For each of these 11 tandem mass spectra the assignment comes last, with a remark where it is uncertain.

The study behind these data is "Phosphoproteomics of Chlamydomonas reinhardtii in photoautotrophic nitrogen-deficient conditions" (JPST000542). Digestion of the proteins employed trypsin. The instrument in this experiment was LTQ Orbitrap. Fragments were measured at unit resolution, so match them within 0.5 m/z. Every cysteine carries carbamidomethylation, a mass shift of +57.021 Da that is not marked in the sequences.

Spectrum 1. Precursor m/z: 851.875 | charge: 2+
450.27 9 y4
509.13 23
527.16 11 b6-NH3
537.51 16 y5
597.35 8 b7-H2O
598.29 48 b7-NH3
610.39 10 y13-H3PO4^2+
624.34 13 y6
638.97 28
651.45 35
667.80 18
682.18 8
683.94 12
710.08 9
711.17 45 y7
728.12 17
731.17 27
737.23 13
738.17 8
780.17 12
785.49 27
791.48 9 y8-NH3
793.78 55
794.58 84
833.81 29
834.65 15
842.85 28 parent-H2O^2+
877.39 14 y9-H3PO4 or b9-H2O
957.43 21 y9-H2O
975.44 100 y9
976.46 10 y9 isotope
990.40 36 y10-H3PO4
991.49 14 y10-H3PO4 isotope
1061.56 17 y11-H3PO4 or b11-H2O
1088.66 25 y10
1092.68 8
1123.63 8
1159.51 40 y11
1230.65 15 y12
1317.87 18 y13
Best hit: QAADSAALS(+79.97)PSSSFAGR
Confidence in the match: 80%
Competing matches: QAADSAALSPS(+79.97)SSFAGR - 15%
The site of the modification is ambiguous.

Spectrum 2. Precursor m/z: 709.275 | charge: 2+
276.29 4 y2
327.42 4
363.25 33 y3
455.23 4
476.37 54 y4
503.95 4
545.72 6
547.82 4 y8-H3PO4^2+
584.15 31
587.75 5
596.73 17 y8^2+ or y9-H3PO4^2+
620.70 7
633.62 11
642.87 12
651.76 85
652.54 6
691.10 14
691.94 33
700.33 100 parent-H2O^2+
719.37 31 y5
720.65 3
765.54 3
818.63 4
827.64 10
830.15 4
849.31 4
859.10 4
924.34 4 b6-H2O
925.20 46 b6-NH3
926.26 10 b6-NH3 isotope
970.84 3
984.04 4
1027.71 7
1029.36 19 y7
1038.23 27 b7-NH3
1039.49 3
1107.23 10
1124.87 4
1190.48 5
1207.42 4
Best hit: QPYT(+79.97)EY(+79.97)ISTR
Confidence in the match: 95%
Intensity explained: 54%

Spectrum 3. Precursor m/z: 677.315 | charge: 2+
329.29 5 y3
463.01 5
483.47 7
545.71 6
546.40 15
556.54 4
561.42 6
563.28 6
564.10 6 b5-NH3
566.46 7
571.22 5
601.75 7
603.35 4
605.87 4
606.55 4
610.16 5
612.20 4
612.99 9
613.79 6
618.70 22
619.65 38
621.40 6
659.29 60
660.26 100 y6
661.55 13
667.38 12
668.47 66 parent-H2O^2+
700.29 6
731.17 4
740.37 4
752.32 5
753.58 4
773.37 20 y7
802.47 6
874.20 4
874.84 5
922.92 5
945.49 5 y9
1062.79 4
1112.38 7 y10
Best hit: QLS(+79.97)ATLPM(+15.99)SPGR
Confidence in the match: 95%
Intensity explained: 41%

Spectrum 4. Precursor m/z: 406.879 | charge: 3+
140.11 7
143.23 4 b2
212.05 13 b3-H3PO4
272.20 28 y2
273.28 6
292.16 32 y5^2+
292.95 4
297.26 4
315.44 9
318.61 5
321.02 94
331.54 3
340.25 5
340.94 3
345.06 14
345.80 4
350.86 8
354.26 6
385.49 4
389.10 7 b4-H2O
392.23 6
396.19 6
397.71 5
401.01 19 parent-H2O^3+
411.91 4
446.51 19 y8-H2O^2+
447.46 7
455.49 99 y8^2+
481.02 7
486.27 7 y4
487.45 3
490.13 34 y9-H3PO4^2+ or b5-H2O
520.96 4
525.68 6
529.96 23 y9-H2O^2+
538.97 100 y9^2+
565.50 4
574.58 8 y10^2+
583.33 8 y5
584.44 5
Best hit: AAS(+79.97)PTKPTLPR
Confidence in the match: 95%
Intensity explained: 63%

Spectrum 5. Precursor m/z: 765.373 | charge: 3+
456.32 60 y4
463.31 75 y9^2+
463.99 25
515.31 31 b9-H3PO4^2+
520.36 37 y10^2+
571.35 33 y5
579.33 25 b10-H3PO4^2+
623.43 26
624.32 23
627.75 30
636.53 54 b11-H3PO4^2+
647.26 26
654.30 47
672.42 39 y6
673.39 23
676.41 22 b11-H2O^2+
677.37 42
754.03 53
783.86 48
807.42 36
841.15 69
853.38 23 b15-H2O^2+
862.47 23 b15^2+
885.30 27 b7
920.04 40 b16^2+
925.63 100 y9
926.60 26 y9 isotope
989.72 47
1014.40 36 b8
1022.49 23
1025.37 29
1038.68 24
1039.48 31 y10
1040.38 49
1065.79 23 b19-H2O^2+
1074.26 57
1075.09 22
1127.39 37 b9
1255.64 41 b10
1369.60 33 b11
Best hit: RAFDS(+79.97)LDEIQNPVGTDPLVK
Confidence in the match: 99%
Intensity explained: 54%

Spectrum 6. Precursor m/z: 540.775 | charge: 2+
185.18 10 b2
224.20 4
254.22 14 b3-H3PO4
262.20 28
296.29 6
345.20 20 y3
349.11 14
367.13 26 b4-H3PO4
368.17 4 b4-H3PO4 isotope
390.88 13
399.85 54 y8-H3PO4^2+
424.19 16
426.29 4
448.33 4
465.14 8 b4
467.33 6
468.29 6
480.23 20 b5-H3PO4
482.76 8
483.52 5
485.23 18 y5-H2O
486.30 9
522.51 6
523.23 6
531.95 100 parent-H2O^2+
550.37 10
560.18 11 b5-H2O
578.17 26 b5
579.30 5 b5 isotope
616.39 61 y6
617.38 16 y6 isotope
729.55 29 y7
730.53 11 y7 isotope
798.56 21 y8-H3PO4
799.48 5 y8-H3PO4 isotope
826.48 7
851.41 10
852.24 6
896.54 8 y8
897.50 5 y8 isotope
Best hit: SPS(+79.97)LLGTGLR
Confidence in the match: 95%
Competing matches: S(+79.97)PSLLGTGLR - 5%
The site of the modification is ambiguous.
Intensity explained: 74%

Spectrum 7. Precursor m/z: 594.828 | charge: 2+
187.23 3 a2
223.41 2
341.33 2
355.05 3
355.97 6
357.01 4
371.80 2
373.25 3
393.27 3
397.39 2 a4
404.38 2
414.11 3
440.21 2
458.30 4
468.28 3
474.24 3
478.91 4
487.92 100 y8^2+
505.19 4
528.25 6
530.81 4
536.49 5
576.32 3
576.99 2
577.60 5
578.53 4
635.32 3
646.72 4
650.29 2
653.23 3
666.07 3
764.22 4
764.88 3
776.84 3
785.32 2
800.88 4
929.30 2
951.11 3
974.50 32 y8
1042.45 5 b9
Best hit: DVPLEVFELK
Confidence in the match: 99%
Intensity explained: 56%

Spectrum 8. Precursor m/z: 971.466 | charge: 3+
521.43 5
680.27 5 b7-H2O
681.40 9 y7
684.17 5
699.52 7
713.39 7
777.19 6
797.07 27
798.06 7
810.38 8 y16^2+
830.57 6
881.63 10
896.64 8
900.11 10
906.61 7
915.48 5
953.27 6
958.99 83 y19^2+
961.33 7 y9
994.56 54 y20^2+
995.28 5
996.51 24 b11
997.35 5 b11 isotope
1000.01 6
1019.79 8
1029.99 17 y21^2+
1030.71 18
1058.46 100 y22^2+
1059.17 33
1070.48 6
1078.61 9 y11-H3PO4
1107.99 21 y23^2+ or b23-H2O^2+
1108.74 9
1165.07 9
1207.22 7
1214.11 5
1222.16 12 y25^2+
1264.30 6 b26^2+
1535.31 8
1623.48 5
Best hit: AVDLADLVGAAPAELTAASSKLS(+79.97)AGS(+79.97)GPGR
Confidence in the match: 25%
Competing matches: AVDLADLVGAAPAELTAASS(+79.97)KLSAGS(+79.97)GPGR - 15%; AVDLADLVGAAPAELTAAS(+79.97)SKLSAGS(+79.97)GPGR - 15%; AVDLADLVGAAPAELTAASS(+79.97)KLS(+79.97)AGSGPGR - 10%
The site of the modification is ambiguous.

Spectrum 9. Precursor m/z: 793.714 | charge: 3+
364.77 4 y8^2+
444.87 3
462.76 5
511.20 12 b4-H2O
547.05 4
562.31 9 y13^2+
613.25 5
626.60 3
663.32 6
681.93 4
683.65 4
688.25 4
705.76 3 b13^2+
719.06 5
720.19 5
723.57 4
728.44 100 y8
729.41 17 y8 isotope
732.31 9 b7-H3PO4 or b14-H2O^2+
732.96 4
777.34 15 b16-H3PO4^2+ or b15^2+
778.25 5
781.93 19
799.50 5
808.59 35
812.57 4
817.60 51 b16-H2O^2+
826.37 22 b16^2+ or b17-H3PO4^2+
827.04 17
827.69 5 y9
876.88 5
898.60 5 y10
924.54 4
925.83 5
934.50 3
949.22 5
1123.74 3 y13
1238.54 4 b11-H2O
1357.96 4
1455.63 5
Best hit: T(+79.97)PSYTSLHTSTPGAAVPAAAATAR
Confidence in the match: 50%
Competing matches: TPSY(+79.97)TSLHTSTPGAAVPAAAATAR - 15%; TPS(+79.97)YTSLHTSTPGAAVPAAAATAR - 15%
The site of the modification is ambiguous.

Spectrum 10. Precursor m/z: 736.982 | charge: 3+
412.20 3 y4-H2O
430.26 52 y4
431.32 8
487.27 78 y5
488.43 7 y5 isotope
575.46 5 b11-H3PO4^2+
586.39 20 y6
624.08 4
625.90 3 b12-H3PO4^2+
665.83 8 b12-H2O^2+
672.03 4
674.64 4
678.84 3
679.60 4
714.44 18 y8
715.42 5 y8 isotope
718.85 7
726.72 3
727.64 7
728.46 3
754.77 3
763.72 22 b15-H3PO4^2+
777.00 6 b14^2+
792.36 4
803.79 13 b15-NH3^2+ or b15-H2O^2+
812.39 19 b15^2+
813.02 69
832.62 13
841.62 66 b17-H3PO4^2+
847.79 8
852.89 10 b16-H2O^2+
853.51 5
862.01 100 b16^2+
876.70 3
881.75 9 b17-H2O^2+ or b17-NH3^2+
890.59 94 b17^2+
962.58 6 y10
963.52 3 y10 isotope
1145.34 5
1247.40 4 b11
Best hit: RS(+79.97)LGS(+79.97)EDEGGVTFGAVGPTGR
Confidence in the match: 85%
Intensity explained: 78%

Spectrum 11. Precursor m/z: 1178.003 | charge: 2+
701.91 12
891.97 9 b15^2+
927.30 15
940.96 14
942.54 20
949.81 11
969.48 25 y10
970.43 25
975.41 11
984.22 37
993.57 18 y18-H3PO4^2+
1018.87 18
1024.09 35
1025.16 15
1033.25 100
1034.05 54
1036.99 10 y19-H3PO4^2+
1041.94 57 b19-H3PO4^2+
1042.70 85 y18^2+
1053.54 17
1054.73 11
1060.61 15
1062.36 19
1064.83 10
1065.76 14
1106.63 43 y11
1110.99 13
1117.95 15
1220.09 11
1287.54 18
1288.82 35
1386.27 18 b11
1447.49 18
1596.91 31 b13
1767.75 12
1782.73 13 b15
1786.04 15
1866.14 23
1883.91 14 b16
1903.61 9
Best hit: LAST(+79.97)ES(+79.97)EEELHPLADTPTVVG
Confidence in the match: 45%
Competing matches: LAS(+79.97)TES(+79.97)EEELHPLADTPTVVG - 30%; LAS(+79.97)T(+79.97)ESEEELHPLADTPTVVG - 10%
The site of the modification is ambiguous.